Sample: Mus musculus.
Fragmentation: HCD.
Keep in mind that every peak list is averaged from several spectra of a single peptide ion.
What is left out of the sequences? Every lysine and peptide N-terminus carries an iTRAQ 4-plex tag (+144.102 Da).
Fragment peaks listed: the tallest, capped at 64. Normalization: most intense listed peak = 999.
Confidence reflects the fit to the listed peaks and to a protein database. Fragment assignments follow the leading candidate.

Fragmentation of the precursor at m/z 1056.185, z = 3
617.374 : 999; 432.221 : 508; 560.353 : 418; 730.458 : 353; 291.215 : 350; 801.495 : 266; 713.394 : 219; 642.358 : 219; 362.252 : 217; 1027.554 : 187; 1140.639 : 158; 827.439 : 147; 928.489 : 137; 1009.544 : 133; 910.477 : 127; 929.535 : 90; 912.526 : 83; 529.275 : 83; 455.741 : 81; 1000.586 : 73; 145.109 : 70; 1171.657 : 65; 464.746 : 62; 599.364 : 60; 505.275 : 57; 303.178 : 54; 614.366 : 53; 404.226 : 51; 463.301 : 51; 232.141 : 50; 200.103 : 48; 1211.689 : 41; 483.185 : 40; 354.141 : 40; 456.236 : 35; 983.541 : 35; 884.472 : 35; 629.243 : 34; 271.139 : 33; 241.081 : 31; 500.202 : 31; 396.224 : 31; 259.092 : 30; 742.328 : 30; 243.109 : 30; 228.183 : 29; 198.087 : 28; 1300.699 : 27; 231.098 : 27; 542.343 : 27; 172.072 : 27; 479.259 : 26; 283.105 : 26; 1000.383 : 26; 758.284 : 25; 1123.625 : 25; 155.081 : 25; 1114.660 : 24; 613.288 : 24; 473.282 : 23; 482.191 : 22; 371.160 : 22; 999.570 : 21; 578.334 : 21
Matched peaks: y1 = 291.215, y2 = 362.252, y3 = 463.301, y4 = 560.353, y5 = 617.374, y6 = 730.458, y7 = 801.495, y9 = 1000.586, y11 = 1171.657, y12 = 1300.699, b1 = 232.141, b2 = 303.178, b3 = 432.221, b4 = 529.275, b5 = 642.358, b6 = 713.394, b7 = 827.439, b8 = 928.489, b9 = 1027.554, b10 = 1140.639, y4-H2O = 542.343, y5-H2O = 599.364, y8-NH3 = 912.526, b8-H2O = 910.477, b9-H2O = 1009.544, a3 = 404.226, a5 = 614.366, a9 = 999.570, int. GP = 155.081, int. GN = 172.072, int. AQ = 200.103, int. ET = 231.098, int. EE-H2O = 241.081, int. GNA = 243.109, int. EE = 259.092, int. AQA = 271.139, int. PLAN = 396.224, whole tag = 145.109
Candidates, best first:
#1 SAEPLANTVLAS(ph)ETEEEGNAQALGPTAK (65%)
#2 SAEPLANTVLASET(ph)EEEGNAQALGPTAK (30%)
Localization is not certain.